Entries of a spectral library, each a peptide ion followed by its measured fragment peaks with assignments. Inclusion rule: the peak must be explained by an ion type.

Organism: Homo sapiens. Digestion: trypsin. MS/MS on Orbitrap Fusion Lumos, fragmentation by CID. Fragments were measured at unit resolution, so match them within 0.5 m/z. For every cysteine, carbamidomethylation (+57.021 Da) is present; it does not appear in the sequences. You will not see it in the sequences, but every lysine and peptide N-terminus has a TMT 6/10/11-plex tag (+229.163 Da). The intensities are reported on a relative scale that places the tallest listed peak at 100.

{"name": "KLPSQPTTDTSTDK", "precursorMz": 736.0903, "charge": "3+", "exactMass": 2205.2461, "peakList": [[350.8,9,"b2++"],[376.3,49,"y1+"],[442.8,14,"b4++"],[491.4,12,"y2+"],[506.9,92,"b5++"],[587.4,10,"b1+"],[592.4,21,"y3+"],[597.9,18,"y9++"],[606.0,35,"b7++"],[647.6,7,"b8-H2O++"],[652.9,6,"y10-H2O++"],[656.5,21,"b8++"],[679.4,31,"y4+"],[680.3,5,"y4+ M+1"],[700.5,23,"b2+"],[701.5,5,"b2+ M+1"],[713.9,100,"b9++"],[730.2,17,"p-H2O+++"],[755.5,5,"b10-H2O++"],[764.5,23,"b10++"],[780.4,45,"y5+"],[781.4,5,"y5+ M+1"],[808.0,14,"b11++"],[858.5,8,"b12++"],[884.7,9,"b4+"],[895.5,26,"y6+"],[907.1,14,"b13-H2O++"],[916.1,69,"b13++"],[996.5,25,"y7+"],[997.5,5,"y7+ M+1"],[1012.7,48,"b5+"],[1013.6,6,"b5+ M+1"],[1097.7,10,"y8+"],[1176.6,7,"y9-H2O+"],[1194.6,50,"y9+"],[1195.6,10,"y9+ M+1"],[1506.7,6,"y12+"]]}
Assignment confidence: 0.99

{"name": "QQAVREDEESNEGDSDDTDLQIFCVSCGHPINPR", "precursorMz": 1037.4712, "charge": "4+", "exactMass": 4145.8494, "peakList": [[528.9,13,"b7++"],[593.4,7,"b8++"],[596.4,54,"y5+"],[657.9,6,"b9++"],[701.4,7,"b10++"],[722.5,6,"y12++"],[733.6,9,"y6+"],[790.5,16,"y7+"],[822.9,25,"b12++"],[899.6,17,"y15++"],[909.0,36,"b14++"],[950.5,14,"y8+"],[1007.4,13,"y17++"],[1010.1,26,"b16++"],[1058.5,6,"b17-H2O++"],[1067.5,18,"b17++"],[1136.7,18,"y10+"],[1166.3,19,"y20++"],[1175.5,100,"b19++"],[1184.6,46,"b29+++"],[1232.2,17,"b20++"],[1252.4,7,"y22++"],[1254.6,23,"b31+++"],[1292.7,29,"b32+++"],[1296.2,55,"b21++"],[1325.3,8,"b33+++"],[1352.7,22,"b22++"],[1401.8,9,"b10+"],[1402.7,6,"b10+ M+1"],[1417.2,16,"y25++ or b23-H2O++"],[1426.2,18,"b23++"],[1443.8,25,"y12+"],[1444.7,6,"y12+ M+1"],[1506.1,9,"b24++"],[1555.8,10,"b25++"],[1707.8,10,"b28++"]]}
Assignment confidence: 0.99

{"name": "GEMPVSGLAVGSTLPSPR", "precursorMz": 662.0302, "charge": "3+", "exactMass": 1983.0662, "peakList": [[456.3,56,"y4+"],[500.8,10,"b8++"],[536.4,27,"b9++"],[547.3,3,"b3+"],[569.4,13,"y5+"],[570.4,2,"y5+ M+1"],[585.8,22,"b10++"],[614.4,22,"b11++"],[648.9,3,"b12-H2O++"],[670.4,5,"y6+"],[699.4,18,"b13-H2O++"],[708.5,3,"b13++"],[743.4,4,"b5+"],[756.0,100,"b14-H2O++"],[757.4,9,"y7+"],[765.1,15,"b14++"],[796.4,3,"y8-H2O+"],[814.5,14,"y8+"],[815.5,2,"y8+ M+1"],[887.4,3,"b7+"],[913.5,4,"y9+"],[914.4,1,"y9+ M+1"],[984.6,1,"y10+"],[1071.6,2,"b9+"]]}
Assignment confidence: 0.99

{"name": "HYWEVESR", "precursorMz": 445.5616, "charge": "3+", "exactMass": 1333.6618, "peakList": [[136.1,4,"imm(Y)"],[159.1,14,"imm(W)"],[245.6,5,"y4++"],[262.1,33,"y2+"],[265.7,3,"b2++"],[339.2,2,"a1+"],[358.7,75,"b3++"],[367.2,42,"b1+"],[368.2,2,"b1+ M+1"],[373.2,3,"y3-H2O+"],[391.2,32,"y3+"],[392.2,1,"y3+ M+1"],[403.3,12,"y6++"],[423.2,100,"b4++"],[439.6,23,"p-H2O+++"],[472.8,26,"b5++"],[484.8,17,"y7++"],[490.3,59,"y4+"],[491.2,3,"y4+ M+1"],[530.3,48,"b2+"],[531.3,3,"b2+ M+1"],[537.2,28,"b6++"],[601.3,7,"y5-H2O+"],[619.3,84,"y5+"],[620.2,7,"y5+ M+1"],[716.4,8,"b3+"],[805.4,8,"y6+"],[845.4,10,"b4+"]]}
Assignment confidence: 0.99

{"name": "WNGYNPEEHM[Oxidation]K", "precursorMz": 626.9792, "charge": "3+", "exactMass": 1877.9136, "peakList": [[330.7,23,"y3++"],[376.3,40,"y1+"],[508.3,52,"y6++"],[523.4,45,"y2+"],[621.1,23,"p-H2O+++"],[660.4,30,"y3+"],[678.9,58,"b9++"],[750.5,21,"b4+"],[752.4,37,"b10++"],[789.4,14,"y4+"],[864.5,100,"b5+"],[865.5,28,"b5+ M+1"],[1090.5,39,"b7+"],[1219.6,40,"b8+"]]}
Assignment confidence: 0.99